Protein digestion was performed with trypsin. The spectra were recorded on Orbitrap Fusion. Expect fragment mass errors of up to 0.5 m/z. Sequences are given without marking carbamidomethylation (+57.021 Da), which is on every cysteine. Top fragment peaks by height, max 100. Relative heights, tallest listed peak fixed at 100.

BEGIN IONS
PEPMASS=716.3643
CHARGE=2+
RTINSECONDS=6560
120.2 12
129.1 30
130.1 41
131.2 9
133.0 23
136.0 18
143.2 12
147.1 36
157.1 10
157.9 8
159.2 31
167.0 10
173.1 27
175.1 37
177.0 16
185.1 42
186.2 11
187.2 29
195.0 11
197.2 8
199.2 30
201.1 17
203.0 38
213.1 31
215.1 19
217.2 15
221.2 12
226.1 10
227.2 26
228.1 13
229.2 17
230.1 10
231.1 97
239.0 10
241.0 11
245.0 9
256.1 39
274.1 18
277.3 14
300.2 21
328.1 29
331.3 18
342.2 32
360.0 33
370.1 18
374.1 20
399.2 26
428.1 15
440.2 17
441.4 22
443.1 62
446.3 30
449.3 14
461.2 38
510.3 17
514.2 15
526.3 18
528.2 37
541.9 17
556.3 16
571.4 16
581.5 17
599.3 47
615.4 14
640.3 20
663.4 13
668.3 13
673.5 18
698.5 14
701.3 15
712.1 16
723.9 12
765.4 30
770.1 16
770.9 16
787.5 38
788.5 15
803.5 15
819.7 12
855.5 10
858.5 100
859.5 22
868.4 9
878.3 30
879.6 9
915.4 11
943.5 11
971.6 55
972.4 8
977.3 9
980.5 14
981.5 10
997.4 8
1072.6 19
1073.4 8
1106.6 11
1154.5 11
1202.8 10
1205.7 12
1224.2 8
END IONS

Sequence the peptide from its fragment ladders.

The neutral mass of the precursor (m/z 716.3643, 2+) is 1430.714 Da.

Here is the y series, read from the C-terminus and starting from water plus a proton (19.018):
y1 147.1: +128.1 = K/Q
y3 331.3: +184.2 = a gap, perhaps A + L/I, or P + S
y4 446.3: +115.0 = D
y(n) 787.5: +341.2 = a gap of unknown composition
y(n) 858.5: +71.0 = A
y(n) 971.6: +113.1 = L/I
y(n) 1072.6: +101.0 = T
Difference between MH+ and the last y ion: 359.1 = a gap of unknown composition

b ions read from the N-terminal end; the starting point is a proton (1.007):
b2 231.1: +230.1 = a gap, perhaps D + D, or E + T, or M + V
b3 360.0: +128.9 = E
b4 461.2: +101.2 = T

Partial sequence: [230.1 Da]ETLA[341.2 Da]D[184.2 Da](K/Q). L stands for leucine or isoleucine, which have the same mass.

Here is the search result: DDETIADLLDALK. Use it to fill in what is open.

- DD: calculated 230.054, observed 230.1
- DLL: calculated 341.195, observed 341.2
- AL: calculated 184.121, observed 184.2
Peptide mass: 1430.714 Da (calculated).

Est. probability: 99%
Marked peaks: y(1)-H2O at 129.1 | y(1)-NH3 at 130.1 | y(1) at 147.1 | a(2) at 203.0 | b(2)-H2O at 213.1 | b(2) at 231.1 | y(3) at 331.3 | b(3)-H2O at 342.2 | b(3) at 360.0 | b(4)-H2O at 443.1 | y(4) at 446.3 | b(4) at 461.2 | b(5)-H2O at 556.3 | y(7) at 787.5 | y(7) M+1 at 788.5 | y(8) at 858.5 | y(8) M+1 at 859.5 | y(9) at 971.6 | y(9) M+1 at 972.4 | y(10) at 1072.6 | y(10) M+1 at 1073.4 | b(11)-H2O at 1154.5